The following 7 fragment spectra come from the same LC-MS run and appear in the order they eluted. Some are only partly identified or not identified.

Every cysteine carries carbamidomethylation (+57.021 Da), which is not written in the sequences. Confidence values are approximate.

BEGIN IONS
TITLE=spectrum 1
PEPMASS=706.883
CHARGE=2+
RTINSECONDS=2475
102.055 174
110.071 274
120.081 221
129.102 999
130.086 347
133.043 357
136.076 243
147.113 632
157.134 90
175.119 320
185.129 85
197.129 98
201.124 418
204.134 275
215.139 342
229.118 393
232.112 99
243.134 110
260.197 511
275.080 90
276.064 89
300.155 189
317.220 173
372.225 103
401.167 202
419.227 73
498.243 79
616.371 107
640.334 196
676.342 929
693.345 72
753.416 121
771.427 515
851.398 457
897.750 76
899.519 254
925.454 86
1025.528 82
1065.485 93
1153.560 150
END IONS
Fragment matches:
y1+ 147.113
y2+ 260.197
y7+ 771.427
y8+ 899.519
b2+ 229.118
b4+ 401.167
b9+ 925.454
y1-H2O+ 129.102
y1-NH3+ 130.086
y7-H2O+ 753.416
a2+ 201.124
immonium E 102.055
Suggested sequence: VEGDIKGPEIDLK
Certainty: probable, 95%
Monoisotopic mass: 1411.7559 Da
Share of listed intensity explained: 46%
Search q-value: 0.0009

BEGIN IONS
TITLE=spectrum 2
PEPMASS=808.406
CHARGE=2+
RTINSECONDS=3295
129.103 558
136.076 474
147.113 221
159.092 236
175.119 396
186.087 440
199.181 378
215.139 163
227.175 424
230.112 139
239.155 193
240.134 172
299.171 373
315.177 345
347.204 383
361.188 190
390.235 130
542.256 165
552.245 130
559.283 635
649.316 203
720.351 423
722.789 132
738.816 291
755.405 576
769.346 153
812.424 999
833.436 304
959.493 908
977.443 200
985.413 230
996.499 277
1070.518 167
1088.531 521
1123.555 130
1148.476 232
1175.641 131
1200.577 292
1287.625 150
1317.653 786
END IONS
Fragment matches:
y1+ 175.119
y3+ 347.204
y5+ 559.283
y7+ 755.405
y8+ 812.424
y9+ 959.493
y10+ 1088.531
y12+ 1317.653
b2+ 186.087
b3+ 299.171
y5-NH3+ 542.256
y10-H2O+ 1070.518
int IT 215.139
int TQ 230.112
Suggested sequence: NAITQEFGPVPDTAR
Certainty: confident, 99%
Monoisotopic mass: 1614.8002 Da
Share of listed intensity explained: 50%
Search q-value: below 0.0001

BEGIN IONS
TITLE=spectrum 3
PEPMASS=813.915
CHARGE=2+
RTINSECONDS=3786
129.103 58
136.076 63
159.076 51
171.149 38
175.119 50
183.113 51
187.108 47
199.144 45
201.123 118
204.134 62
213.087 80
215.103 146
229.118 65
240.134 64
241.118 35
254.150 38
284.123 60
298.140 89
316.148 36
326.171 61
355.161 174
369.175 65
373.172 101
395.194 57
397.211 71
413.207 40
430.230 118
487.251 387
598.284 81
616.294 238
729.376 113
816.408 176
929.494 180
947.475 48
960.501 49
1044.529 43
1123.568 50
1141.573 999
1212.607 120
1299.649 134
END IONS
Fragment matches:
y2+ 204.134
y4+ 430.230
y5+ 487.251
y6+ 616.294
y7+ 729.376
y8+ 816.408
y9+ 929.494
y10+ 1044.529
y11+ 1141.573
y12+ 1212.607
y13+ 1299.649
b2+ 215.103
y1-H2O+ 129.103
y3-NH3+ 316.148
y4-NH3+ 413.207
y6-H2O+ 598.284
y11-H2O+ 1123.568
b4-H2O+ 397.211
a2+ 187.108
int SA 159.076
int IS-H2O 183.113
int IS 201.123
int PD 213.087
int DI 229.118
int APD 284.123
int PDL 326.171
Suggested sequence: VDISAPDLSIEGPEGK
Certainty: confident, 99%
Monoisotopic mass: 1625.8148 Da
Share of listed intensity explained: 80%
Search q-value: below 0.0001

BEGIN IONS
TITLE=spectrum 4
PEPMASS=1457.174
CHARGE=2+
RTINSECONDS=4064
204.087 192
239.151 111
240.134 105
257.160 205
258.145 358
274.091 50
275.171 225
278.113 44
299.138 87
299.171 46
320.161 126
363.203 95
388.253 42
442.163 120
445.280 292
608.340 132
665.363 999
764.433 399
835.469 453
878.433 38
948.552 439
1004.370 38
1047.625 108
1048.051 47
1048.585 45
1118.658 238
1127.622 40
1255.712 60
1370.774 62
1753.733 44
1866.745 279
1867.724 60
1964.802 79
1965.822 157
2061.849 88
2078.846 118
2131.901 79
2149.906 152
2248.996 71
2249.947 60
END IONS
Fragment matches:
y2+ 275.171
y3+ 388.253
y4+ 445.280
y5+ 608.340
y6+ 665.363
y7+ 764.433
y8+ 835.469
y9+ 948.552
y10+ 1047.625
y11+ 1118.658
y12+ 1255.712
b3+ 320.161
b16+ 1866.745
b17+ 1965.822
b19+ 2149.906
b20+ 2248.996
y2-H2O+ 257.160
y2-NH3+ 258.145
b18-NH3+ 2061.849
b19-H2O+ 2131.901
int GYG 278.113
int GIQ 299.171
int YYD 442.163
Suggested sequence: GVYYDENCNSDNLNHAVLAVGYGIQK
Certainty: probable, 90%
Monoisotopic mass: 2912.3399 Da
Share of listed intensity explained: 80%
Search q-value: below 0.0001

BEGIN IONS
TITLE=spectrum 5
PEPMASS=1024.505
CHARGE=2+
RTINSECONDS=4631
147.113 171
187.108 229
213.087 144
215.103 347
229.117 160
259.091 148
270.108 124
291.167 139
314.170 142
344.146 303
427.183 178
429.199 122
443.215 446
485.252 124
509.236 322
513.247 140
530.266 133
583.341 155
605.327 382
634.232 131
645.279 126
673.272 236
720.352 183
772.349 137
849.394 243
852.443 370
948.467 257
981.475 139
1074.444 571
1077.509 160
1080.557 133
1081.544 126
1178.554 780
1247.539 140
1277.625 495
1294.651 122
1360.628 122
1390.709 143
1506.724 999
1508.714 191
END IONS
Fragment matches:
y1+ 147.113
y4+ 583.341
y7+ 852.443
y8+ 981.475
y9+ 1080.557
y11+ 1294.651
y13+ 1506.724
b2+ 215.103
b4+ 443.215
y11-NH3+ 1277.625
b11-H2O+ 1178.554
a2+ 187.108
int PD 213.087
int DI 229.117
int GPD 270.108
int VDV 314.170
int DID 344.146
int DVPD 427.183
int DVDV 429.199
Suggested sequence: VDIDVPDVDVEGPDWHLK
Certainty: confident, 99%
Monoisotopic mass: 2046.9898 Da
Share of listed intensity explained: 57%
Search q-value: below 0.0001

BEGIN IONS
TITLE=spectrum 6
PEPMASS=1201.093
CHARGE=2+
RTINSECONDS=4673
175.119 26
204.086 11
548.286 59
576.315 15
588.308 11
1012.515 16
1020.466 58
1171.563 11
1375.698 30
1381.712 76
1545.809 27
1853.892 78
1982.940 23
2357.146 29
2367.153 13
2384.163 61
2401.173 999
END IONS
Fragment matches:
y1+ 175.119
y5+ 588.308
y9+ 1012.515
y12+ 1375.698
y14+ 1545.809
precursor+ 2401.173
Suggested sequence: DPDQTEGLGLSYLSSHIANVER
Certainty: possible, 60%

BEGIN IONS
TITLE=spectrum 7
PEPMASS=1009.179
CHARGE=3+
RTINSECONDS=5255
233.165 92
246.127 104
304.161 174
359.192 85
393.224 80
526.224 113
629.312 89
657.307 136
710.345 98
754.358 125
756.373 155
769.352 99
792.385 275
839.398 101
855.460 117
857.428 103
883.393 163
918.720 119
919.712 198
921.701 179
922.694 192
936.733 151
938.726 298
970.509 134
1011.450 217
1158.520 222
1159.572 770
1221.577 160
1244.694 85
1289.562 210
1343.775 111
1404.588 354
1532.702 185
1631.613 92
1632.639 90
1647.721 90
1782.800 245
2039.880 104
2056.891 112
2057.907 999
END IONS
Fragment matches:
y10+ 1221.577
y15+ 1782.800
y15-NH3++ 883.393
Suggested sequence: FKLPPGEYIVVPSTFEPNKDGDFCIR
Certainty: possible, 60%
Probably mixed in: LLIQHPLDSQVVMNEFPAAQPLYDER, charge 3, m/z 1008.51; its peaks: y2+ 304.161, y6+ 792.385, y10+ 1159.572, b11+ 1244.694, b12+ 1343.775

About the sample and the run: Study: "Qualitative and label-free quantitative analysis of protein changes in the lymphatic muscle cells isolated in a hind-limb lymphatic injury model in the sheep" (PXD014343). Biological source: Ovis aries. Sample conditions: material: primary lymphatic muscle cells (cultured); medium: DMEM high glucose with 10% fetal bovine serum; pooling: cells pooled from three sheep by leg of origin. The digesting enzyme was trypsin. The mass spectrometer used for acquisition was Q Exactive.